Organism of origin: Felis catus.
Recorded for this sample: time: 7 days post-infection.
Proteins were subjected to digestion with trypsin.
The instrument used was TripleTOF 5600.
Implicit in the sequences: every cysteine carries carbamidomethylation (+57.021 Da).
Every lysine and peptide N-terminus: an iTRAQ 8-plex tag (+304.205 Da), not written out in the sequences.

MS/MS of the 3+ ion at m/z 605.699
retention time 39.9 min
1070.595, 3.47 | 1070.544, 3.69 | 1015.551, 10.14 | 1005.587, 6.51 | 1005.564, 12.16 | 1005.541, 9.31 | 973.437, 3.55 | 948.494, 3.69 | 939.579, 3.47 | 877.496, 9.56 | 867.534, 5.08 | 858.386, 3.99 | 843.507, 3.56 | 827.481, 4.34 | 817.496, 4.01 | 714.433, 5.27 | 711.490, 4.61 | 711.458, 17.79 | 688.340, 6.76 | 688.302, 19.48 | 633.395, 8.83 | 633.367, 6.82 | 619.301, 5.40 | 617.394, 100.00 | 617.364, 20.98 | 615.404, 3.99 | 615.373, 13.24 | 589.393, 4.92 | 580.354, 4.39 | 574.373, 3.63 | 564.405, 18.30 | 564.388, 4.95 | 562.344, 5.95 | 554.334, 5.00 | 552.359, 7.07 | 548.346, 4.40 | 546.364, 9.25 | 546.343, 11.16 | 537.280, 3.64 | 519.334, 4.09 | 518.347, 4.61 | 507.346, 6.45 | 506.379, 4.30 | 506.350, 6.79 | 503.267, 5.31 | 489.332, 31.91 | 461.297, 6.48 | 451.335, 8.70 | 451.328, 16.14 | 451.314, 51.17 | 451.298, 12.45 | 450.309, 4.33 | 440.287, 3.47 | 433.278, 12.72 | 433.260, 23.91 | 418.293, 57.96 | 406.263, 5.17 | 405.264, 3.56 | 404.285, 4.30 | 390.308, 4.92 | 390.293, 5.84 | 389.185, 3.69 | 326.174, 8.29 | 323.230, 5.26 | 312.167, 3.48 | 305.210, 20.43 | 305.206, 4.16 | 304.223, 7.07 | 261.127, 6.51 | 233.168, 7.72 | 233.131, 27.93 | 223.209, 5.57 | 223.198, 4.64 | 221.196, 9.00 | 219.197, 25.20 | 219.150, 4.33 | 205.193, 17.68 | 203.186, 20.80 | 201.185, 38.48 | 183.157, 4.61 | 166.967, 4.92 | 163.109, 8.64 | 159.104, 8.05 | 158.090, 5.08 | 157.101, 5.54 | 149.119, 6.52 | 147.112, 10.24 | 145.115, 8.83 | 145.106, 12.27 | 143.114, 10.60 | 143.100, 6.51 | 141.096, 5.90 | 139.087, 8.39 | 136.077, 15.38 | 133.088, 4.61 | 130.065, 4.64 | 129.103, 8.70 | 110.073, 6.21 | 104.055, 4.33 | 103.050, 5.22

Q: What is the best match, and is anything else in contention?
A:
- LAQPYAGVFLK (prob. 0.99)

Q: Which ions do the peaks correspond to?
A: [(451.314, "y1"), (564.405, "y2"), (711.458, "y3"), (418.293, "b1"), (489.332, "b2"), (617.394, "b3"), (714.433, "b4"), (877.496, "b5"), (1005.564, "b7"), (461.297, "y6-NH3^2"), (390.308, "a1"), (589.393, "a3"), (136.077, "imm(Y)"), (305.210, "cleaved tag")]

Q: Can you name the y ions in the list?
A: y1, y2 and y3.

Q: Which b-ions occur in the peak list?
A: b1, b2, b3, b4, b5 and b7.

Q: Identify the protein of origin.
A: Lon protease homolog, mitochondrial (LONP1, A0ABI7ZML1), residues 160 to 170.